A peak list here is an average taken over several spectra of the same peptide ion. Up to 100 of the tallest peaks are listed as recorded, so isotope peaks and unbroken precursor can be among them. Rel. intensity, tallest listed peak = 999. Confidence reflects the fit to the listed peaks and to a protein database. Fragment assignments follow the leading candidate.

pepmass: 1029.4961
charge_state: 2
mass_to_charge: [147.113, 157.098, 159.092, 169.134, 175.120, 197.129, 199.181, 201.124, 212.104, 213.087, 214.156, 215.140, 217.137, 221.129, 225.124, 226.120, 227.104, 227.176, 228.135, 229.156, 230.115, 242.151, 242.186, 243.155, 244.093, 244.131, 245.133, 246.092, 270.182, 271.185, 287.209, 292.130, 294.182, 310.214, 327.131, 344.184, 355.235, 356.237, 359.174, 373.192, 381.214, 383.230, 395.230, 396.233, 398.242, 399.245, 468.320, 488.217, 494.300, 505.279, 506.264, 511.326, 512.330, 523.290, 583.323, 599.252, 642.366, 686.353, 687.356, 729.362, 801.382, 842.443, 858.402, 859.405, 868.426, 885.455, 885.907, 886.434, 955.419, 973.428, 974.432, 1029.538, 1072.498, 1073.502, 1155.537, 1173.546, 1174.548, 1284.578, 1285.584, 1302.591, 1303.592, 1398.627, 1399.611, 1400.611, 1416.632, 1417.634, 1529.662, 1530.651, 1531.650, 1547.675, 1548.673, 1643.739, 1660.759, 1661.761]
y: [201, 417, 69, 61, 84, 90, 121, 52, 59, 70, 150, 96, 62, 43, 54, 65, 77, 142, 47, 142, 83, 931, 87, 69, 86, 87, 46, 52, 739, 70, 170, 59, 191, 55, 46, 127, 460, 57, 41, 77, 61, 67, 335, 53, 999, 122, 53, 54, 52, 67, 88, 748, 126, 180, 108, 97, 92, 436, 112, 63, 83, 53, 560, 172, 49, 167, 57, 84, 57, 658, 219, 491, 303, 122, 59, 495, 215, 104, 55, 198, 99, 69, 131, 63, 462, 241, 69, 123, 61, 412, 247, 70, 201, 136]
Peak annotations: y1 (147.11), y2 (294.18), y3 (395.23), y4 (523.29), y5 (686.35), y6 (801.38), y7 (858.40), y8 (973.43), y9 (1072.50), y10 (1173.55), y11 (1302.59), y12 (1416.63), y13 (1547.68), y14 (1660.76), b1 (157.10), b2 (270.18), b3 (398.24), b4 (511.33), b5 (642.37), b7 (885.46), y4-H2O (505.28), y4-NH3 (506.26), y8-H2O (955.42), y10-H2O (1155.54), y11-H2O (1284.58), y12-H2O (1398.63), y12-NH3 (1399.61), y13-H2O (1529.66), y13-NH3 (1530.65), y14-NH3 (1643.74), y15-H2O(2+) (885.91), b3-NH3 (381.21), b4-NH3 (494.30), b7-NH3 (868.43), a2 (242.19), int(TV) (201.12), int(QT-H2O) (212.10), int(IQ-CO) (214.16), int(LM-CO) (217.14), int(QT) (230.12), int(IQ) (242.15), int(NE) (244.09), int(LM) (245.13), int(MN) (246.09), int(YQ) (292.13), int(IQL) (355.24), int(LMN) (359.17), int(QLM) (373.19), int(LMNE) (488.22), int(IQ) 13C (243.16), b2 13C (271.19), int(IQL) 13C (356.24), y3 13C (396.23), b3 13C (399.25), b4 13C (512.33), y5 13C (687.36), y7 13C (859.41), y8 13C (974.43), y9 13C (1073.50), y10 13C (1174.55), y11-H2O 13C (1285.58), y11 13C (1303.59), y12-NH3 13C (1400.61), y12 13C (1417.63), y13-NH3 13C (1531.65), y13 13C (1548.67), y14 13C (1661.76)
Leading candidate: [Carbamyl]-LIQLMNETVDGDYQTFK (confidence 0.99)
Bonds covered: 16 of 16; Order not shown by the fragments: none

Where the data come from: The sample material stems from Escherichia coli. Fragmentation technique: HCD.